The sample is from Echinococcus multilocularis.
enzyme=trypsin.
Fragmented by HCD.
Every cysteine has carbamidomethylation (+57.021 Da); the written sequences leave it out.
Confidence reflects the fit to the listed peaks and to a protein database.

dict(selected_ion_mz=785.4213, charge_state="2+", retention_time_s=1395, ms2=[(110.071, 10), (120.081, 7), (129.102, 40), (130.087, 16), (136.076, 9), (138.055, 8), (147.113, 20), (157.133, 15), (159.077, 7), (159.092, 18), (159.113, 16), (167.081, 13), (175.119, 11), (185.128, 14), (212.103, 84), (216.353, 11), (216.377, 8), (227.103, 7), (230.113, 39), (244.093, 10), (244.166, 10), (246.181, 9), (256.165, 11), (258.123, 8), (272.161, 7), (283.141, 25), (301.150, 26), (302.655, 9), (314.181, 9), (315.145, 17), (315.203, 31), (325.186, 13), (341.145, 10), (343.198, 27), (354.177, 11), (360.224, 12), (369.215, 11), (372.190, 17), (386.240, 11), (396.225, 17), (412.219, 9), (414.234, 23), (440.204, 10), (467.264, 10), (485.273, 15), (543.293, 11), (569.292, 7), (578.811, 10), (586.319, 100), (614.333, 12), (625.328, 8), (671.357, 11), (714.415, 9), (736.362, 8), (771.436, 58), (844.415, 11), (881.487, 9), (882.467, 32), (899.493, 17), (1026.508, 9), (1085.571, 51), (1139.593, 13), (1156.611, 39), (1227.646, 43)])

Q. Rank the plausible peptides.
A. ASAIAAWQGKPENVK, probability 99%

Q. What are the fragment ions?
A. {"y1": 147.113, "y2": 246.181, "y3": 360.224, "y5": 586.319, "y6": 714.415, "y7": 771.436, "y8": 899.493, "y9": 1085.571, "y9(2+)": 543.293, "y10": 1156.611, "y10(2+)": 578.811, "y11": 1227.646, "y11(2+)": 614.333, "b2": 159.077, "b3": 230.113, "b4": 343.198, "b5": 414.234, "b6": 485.273, "b7": 671.357, "y1-H2O": 129.102, "y1-NH3": 130.087, "y5-NH3": 569.292, "y8-H2O": 881.487, "y8-NH3": 882.467, "y10-NH3": 1139.593, "b3-H2O": 212.103, "b4-H2O": 325.186, "b5-H2O": 396.225, "b6-H2O": 467.264, "a4": 315.203, "a5": 386.240, "internal-AI-CO": 157.133, "internal-AI": 185.128, "internal-PE": 227.103, "internal-EN": 244.093, "internal-AIA": 256.165, "internal-AW": 258.123, "internal-SAI": 272.161, "internal-QGK": 314.181, "internal-WQ": 315.145, "internal-PEN": 341.145, "internal-GKPE": 412.219, "immonium W": 159.092}

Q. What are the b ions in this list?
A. b2, b3, b4, b5, b6 and b7.